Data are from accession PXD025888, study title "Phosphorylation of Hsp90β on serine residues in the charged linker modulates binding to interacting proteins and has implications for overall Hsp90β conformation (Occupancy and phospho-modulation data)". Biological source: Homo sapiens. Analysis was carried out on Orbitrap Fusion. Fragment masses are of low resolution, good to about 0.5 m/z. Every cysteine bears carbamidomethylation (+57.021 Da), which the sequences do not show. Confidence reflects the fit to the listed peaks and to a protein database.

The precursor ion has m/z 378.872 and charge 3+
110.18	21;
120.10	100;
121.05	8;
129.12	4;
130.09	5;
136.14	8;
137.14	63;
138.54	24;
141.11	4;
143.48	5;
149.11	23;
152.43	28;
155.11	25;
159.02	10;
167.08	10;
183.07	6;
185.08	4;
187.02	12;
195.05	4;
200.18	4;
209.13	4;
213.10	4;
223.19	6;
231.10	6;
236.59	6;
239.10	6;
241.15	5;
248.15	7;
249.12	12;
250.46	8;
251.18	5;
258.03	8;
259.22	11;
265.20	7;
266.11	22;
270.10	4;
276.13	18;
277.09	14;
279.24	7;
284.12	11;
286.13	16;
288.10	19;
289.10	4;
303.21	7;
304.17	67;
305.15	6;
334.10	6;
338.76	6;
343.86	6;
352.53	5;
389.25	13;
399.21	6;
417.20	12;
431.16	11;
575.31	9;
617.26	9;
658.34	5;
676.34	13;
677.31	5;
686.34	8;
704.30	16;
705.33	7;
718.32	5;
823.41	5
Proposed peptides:
1. R[Label:13C(6)15N(4)]HLTGEFEK[Label:13C(6)15N(2)]: 99%
Modified residues: a heavy SILAC label on R1 and a heavy SILAC label on K9
Molecular formula: C37[13C]12H77N9[15N]6O15
Calculated monoisotopic mass: 1133.5948 Da
Bonds covered: 7 of 8
Protein: GTP-binding nuclear protein Ran (RAN, P62826)
Species: Homo sapiens
Measured neutral mass: 1133.594 Da
Ions assigned:
110.18	21 n/a;
120.10	100 F immonium;
121.05	8 n/a;
129.12	4 n/a;
130.09	5 n/a;
136.14	8 n/a;
137.14	63 y1-18;
138.54	24 n/a;
141.11	4 n/a;
143.48	5 n/a;
149.11	23 n/a;
152.43	28 n/a;
155.11	25 y1;
159.02	10 n/a;
167.08	10 n/a;
183.07	6 n/a;
185.08	4 n/a;
187.02	12 n/a;
195.05	4 n/a;
200.18	4 n/a;
209.13	4 b3^2;
213.10	4 n/a;
223.19	6 n/a;
231.10	6 n/a;
236.59	6 n/a;
239.10	6 n/a;
241.15	5 n/a;
248.15	7 n/a;
249.12	12 n/a;
250.46	8 n/a;
251.18	5 n/a;
258.03	8 n/a;
259.22	11 n/a;
265.20	7 n/a;
266.11	22 y2-18;
270.10	4 n/a;
276.13	18 a2;
277.09	14 n/a;
279.24	7 n/a;
284.12	11 y2;
286.13	16 b2-18;
288.10	19 b5^2;
289.10	4 n/a;
303.21	7 n/a;
304.17	67 b2;
305.15	6 n/a;
334.10	6 n/a;
338.76	6 n/a;
343.86	6 n/a;
352.53	5 n/a;
389.25	13 a3;
399.21	6 b3-18;
417.20	12 b3;
431.16	11 y3;
575.31	9 b5;
617.26	9 y5;
658.34	5 n/a;
676.34	13 n/a;
677.31	5 n/a;
686.34	8 b6-18;
704.30	16 b6;
705.33	7 b6 13C;
718.32	5 y6;
823.41	5 n/a